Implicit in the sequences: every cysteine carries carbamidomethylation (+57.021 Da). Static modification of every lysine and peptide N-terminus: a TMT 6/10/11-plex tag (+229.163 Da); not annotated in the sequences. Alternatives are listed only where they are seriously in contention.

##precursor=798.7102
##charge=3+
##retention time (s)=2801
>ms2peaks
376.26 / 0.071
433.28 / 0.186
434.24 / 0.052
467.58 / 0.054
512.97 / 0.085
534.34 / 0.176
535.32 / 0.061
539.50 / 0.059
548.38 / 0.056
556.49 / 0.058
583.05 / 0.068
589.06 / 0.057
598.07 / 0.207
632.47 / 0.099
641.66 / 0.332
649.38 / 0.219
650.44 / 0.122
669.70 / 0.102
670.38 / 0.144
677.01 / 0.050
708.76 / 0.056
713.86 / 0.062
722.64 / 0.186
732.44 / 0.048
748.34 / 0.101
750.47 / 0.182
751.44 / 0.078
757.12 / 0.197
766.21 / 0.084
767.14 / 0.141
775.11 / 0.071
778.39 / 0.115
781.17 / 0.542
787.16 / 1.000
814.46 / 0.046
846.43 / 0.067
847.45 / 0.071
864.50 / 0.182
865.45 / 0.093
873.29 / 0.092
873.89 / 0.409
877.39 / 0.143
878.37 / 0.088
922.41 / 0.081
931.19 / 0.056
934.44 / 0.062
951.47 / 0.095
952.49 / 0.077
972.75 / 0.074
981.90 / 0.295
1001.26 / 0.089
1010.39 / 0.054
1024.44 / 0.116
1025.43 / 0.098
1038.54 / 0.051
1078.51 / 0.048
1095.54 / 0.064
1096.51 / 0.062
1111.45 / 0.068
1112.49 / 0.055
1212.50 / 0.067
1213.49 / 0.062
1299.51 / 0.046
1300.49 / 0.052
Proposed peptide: S(+27.99)CSGVEFSTSGSSNTDTGK
Confidence: toss-up, 60%
Runners-up: SCS(+27.99)GVEFSTSGSSNTDTGK [long shot, 30%]
Same sequence; the site is what is uncertain.
From protein: Non-selective voltage-gated ion channel VDAC2 (VDAC2, P45880)
Fragment ions (top candidate):
376.26  y1
433.28  y2
434.24  y2 M+1
512.97  b7^2
534.34  y3
535.32  y3 M+1
548.38  y9^2
649.38  y4
669.70  b11-18^2
722.64  b12^2
732.44  y5-18
748.34  b5
750.47  y5
751.44  y5 M+1
757.12  b13-18^2
766.21  b13^2
846.43  y6-18
847.45  y6-17
864.50  y6
865.45  y6 M+1
873.29  b15^2 or y15^2
877.39  b6
878.37  b6 M+1
934.44  y7-17
951.47  y7
981.90  b17^2
1024.44  b7
1038.54  y8
1078.51  y9-17
1095.54  y9
1111.45  b8
1112.49  b8 M+1
1212.50  b9
1213.49  b9 M+1
1299.51  b10

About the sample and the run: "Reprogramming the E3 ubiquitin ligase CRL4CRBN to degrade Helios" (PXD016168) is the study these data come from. Species: Homo sapiens. Recorded for this sample: run type: fraction series; strain: Jurkat; material: cells; health: T-cell acute lymphoblastic leukemia cell line; time: 4 hours; tmt channels: vehicle (DMSO) x3, ALV1 1 µM, ALV2 1 µM; fraction: 5. The enzyme used for digestion was trypsin. Run on Orbitrap Fusion Lumos, fragmented with CID. Fragment tolerance: 0.5 m/z.